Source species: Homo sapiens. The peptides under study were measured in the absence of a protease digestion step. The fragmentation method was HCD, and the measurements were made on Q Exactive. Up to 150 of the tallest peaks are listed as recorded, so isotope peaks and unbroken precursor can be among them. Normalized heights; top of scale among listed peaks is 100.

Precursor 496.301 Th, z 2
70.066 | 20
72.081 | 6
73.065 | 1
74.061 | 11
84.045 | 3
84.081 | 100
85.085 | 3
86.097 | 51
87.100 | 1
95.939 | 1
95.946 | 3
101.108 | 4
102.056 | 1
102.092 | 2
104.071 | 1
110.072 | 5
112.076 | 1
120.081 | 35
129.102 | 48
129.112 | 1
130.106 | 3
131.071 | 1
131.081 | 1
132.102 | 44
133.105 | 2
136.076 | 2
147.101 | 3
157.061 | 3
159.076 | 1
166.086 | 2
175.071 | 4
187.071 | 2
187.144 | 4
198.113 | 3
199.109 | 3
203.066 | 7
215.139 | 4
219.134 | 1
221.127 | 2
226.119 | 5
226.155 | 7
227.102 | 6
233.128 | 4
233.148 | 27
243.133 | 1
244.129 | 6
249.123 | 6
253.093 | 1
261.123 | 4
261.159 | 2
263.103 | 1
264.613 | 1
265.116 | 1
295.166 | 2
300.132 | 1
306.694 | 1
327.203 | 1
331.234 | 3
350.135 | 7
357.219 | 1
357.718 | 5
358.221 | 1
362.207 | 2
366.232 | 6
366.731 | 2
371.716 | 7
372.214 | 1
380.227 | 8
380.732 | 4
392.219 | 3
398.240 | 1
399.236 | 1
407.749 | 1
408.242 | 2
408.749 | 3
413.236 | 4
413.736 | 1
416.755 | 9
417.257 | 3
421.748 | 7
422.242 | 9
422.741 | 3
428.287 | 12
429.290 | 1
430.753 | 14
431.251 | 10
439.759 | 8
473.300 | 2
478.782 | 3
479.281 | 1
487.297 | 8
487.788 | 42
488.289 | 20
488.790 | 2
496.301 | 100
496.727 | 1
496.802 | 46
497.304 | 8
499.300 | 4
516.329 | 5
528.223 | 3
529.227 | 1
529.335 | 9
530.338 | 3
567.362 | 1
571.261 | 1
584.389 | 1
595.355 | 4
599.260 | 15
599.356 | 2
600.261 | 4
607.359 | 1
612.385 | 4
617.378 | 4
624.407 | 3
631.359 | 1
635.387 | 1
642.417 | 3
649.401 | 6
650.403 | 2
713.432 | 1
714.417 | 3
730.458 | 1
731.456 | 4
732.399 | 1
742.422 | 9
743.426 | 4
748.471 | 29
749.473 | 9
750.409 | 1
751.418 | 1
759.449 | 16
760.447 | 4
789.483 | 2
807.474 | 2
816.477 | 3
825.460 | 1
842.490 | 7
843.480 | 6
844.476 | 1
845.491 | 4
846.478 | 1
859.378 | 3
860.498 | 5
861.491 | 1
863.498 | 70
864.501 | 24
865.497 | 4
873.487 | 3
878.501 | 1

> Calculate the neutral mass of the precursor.
990.587 Da = 2 × (m/z − 1.00728).

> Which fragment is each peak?
immonium V	72.081
immonium T	74.061
immonium K-NH3	84.081
immonium K-NH3 13C	85.085
immonium L/I	86.097
immonium L/I 13C	87.100
a1	101.108
immonium F	120.081
immonium R	129.112
y1	132.102
y1 13C	133.105
y2-H2O	215.139
internal FT-CO	221.127
b2-H2O	226.119
b2-NH3	227.102
y2	233.148
b2	244.129
internal FT	249.123
internal IF	261.159
b5++	306.694
y3-H2O	362.207
b6-NH3++	371.716
b6-NH3++ 13C	372.214
b6++	380.227
b6++ 13C	380.732
internal RIF	417.257
b7-H2O++	421.748
b7-NH3++	422.242
b7-NH3++ 13C	422.741
b7++	430.753
b7++ 13C	431.251
precursor-H2O++	487.297
precursor-NH3++	487.788
precursor-NH3++ 13C	488.289
precursor-NH3++ 13C2	488.790
precursor++	496.301
precursor++ 13C	496.802
precursor++ 13C2	497.304
b4	499.300
internal VRIF	516.329
a5	584.389
b5-NH3	595.355
b5	612.385
y5	649.401
y5 13C	650.403
y6-H2O	730.458
a6	731.456
b6-NH3	742.422
b6-NH3 13C	743.426
y6	748.471
y6 13C	749.473
b6	759.449
b6 13C	760.447
b7-H2O	842.490
b7-NH3	843.480
y7-H2O	845.491
y7-NH3	846.478
b7	860.498
y7	863.498
y7 13C	864.501
y7 13C2	865.497

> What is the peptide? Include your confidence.
* KDVRIFTL [confident]